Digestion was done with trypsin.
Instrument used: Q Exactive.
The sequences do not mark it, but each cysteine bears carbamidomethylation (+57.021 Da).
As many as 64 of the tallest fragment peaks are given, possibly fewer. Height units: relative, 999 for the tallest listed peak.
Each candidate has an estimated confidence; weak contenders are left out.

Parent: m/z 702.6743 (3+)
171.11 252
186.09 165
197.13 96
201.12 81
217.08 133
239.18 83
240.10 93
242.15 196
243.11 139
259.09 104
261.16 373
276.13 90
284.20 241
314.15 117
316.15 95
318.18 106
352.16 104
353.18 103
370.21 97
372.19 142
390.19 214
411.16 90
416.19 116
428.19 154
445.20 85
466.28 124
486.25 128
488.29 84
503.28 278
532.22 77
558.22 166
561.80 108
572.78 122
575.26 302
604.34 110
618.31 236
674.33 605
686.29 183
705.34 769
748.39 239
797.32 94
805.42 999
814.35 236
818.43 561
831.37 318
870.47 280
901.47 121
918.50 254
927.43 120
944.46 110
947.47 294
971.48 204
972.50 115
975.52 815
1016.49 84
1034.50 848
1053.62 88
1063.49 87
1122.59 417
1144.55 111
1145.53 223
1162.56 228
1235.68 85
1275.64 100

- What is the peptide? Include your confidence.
  ANQNFQQLQSELSDIENK
Probability: 0.99

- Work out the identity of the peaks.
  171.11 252 ?
186.09 165 b(2)
197.13 96 ?
201.12 81 LS internal
217.08 133 SE internal
239.18 83 ?
240.10 93 ?
242.15 196 QL internal
243.11 139 NQ internal
259.09 104 ?
261.16 373 y(2)
276.13 90 FQ internal
284.20 241 ?
314.15 117 b(3)
316.15 95 LSD internal
318.18 106 ?
352.16 104 ?
353.18 103 ?
370.21 97 QQL internal
372.19 142 y(3)-H2O
390.19 214 ?
411.16 90 b(4)-NH3
416.19 116 ?
428.19 154 b(4)
445.20 85 ELSD internal
466.28 124 ?
486.25 128 ?
488.29 84 ?
503.28 278 y(4)
532.22 77 ?
558.22 166 ?
561.80 108 ?
572.78 122 y(10)-H2O^2+
575.26 302 b(5)
604.34 110 ?
618.31 236 y(5)
674.33 605 ?
686.29 183 b(6)-NH3
705.34 769 y(6)
748.39 239 ?
797.32 94 ?
805.42 999 ?
814.35 236 b(7)-NH3
818.43 561 y(7)
831.37 318 b(7)
870.47 280 ?
901.47 121 ?
918.50 254 ?
927.43 120 b(8)-NH3
944.46 110 b(8)
947.47 294 y(8)
971.48 204 ?
972.50 115 ?
975.52 815 ?
1016.49 84 y(9)-H2O
1034.50 848 y(9)
1053.62 88 ?
1063.49 87 ?
1122.59 417 ?
1144.55 111 y(10)-H2O
1145.53 223 y(10)-NH3
1162.56 228 y(10)
1235.68 85 ?
1275.64 100 y(11)
Probably mixed in: VALFGLGGSGLSTAR (2+, m/z 703.39): b(2) 171.11, b(3) 284.20, b(5) 488.29, y(6) 604.34, y(8) 748.39, y(9) 805.42, y(10) 918.50, y(11) 975.52, y(12) 1122.59, y(13) 1235.68